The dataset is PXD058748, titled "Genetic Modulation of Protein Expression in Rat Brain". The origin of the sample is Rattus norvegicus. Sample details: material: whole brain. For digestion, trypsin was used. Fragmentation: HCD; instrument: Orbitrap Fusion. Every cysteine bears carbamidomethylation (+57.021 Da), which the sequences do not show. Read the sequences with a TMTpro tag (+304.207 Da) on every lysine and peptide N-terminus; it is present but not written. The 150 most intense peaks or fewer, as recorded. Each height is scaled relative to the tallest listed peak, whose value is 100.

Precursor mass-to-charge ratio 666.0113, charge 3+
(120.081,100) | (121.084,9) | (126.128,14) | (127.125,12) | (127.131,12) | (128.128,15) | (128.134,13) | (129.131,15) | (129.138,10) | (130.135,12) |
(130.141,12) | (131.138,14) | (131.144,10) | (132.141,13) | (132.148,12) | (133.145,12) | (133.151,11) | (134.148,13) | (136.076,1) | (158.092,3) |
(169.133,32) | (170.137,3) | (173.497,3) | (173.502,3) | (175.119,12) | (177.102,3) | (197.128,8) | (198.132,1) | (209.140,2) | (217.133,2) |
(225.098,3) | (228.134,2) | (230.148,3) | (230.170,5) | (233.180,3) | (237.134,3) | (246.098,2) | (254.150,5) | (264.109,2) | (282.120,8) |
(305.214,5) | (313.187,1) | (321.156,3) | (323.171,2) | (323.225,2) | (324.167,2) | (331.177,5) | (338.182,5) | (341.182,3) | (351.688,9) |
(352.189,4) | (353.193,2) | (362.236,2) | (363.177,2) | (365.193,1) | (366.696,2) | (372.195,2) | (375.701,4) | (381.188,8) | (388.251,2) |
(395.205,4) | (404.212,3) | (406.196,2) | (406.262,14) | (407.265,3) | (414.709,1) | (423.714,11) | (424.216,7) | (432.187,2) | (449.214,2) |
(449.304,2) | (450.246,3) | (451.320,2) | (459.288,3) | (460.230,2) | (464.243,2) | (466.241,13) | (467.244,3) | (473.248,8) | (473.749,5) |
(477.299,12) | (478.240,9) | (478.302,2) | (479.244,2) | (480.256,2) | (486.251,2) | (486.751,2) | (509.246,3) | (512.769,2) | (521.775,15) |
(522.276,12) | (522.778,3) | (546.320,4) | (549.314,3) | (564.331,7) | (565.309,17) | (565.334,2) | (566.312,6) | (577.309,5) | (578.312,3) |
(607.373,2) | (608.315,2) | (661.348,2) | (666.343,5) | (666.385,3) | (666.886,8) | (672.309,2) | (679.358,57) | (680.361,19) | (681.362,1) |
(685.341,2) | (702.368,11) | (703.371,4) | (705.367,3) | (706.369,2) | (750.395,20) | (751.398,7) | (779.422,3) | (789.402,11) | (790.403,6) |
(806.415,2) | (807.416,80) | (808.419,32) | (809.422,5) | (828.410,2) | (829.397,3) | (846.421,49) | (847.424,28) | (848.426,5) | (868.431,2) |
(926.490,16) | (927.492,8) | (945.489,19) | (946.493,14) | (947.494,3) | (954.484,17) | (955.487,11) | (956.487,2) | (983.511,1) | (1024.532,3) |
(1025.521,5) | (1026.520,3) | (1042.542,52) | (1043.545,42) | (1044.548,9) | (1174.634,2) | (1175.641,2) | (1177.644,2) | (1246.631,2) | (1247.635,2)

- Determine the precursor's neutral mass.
  Taking the proton mass 1.00728 off the m/z and then multiplying by 3 gives 1995.012 Da.

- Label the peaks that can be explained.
  120.081 imm. F; 121.084 imm. F iso1; 126.128 reporter; 127.125 reporter; 127.131 reporter; 128.128 reporter; 128.134 reporter; 129.131 reporter; 129.138 reporter; 130.135 reporter; 130.141 reporter; 131.138 reporter; 131.144 reporter; 132.141 reporter; 132.148 reporter; 133.145 reporter; 133.151 reporter; 134.148 reporter; 136.076 imm. Y; 158.092 y1-NH3+; 169.133 int(PV-CO); 170.137 int(PV-CO) iso1; 175.119 y1+; 197.128 int(PV); 198.132 int(PV) iso1; 209.140 int(HV-CO); 225.098 int(SH); 228.134 int(VQ); 237.134 int(HV); 254.150 int(PVG); 264.109 int(GSH-H2O); 282.120 int(GSH); 305.214 tag ion; 321.156 y2-NH3+; 324.167 int(SHV); 338.182 y2+; 341.182 int(PVGS); 351.688 y5++; 352.189 y5++ iso1; 365.193 int(HVQ); 381.188 int(VGSH); 395.205 y6++; 406.262 b1+; 407.265 b1+ iso1; 414.709 y7-H2O++; 423.714 y7++; 424.216 y7++ iso1; 449.214 y3-NH3+; 449.304 a2+; 459.288 b2-H2O+; 464.243 y8-H2O++; 466.241 y3+; 467.244 y3+ iso1; 473.248 y8++; 473.749 y8++ iso1; 477.299 b2+; 478.240 y13+++; 478.302 b2+ iso1; 512.769 y9-H2O++; 521.775 y9++; 522.276 y9++ iso1; 522.778 y9++ iso2; 546.320 b3-H2O+; 564.331 b3+; 565.309 y4+; 565.334 b3+ iso1; 566.312 y4+ iso1; 577.309 int(PVGSHV); 578.312 int(PVGSHV) iso1; 661.348 b4-H2O+; 679.358 b4+; 680.361 b4+ iso1; 681.362 b4+ iso2; 685.341 y5-NH3+; 702.368 y5+; 703.371 y5+ iso1; 750.395 b5+; 751.398 b5+ iso1; 779.422 a6+; 789.402 y6+; 790.403 y6+ iso1; 807.416 b6+; 808.419 b6+ iso1; 809.422 b6+ iso2; 828.410 y7-H2O+; 829.397 y7-NH3+; 846.421 y7+; 847.424 y7+ iso1; 848.426 y7+ iso2; 926.490 a7+; 927.492 a7+ iso1; 945.489 y8+; 946.493 y8+ iso1; 947.494 y8+ iso2; 954.484 b7+; 955.487 b7+ iso1; 956.487 b7+ iso2; 1024.532 y9-H2O+; 1025.521 y9-NH3+; 1026.520 y9-NH3+ iso1; 1042.542 y9+; 1043.545 y9+ iso1; 1044.548 y9+ iso2; 1246.631 y11+; 1247.635 y11+ iso1

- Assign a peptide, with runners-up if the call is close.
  {"TASDAGFPVGSHVQYR": "99%"}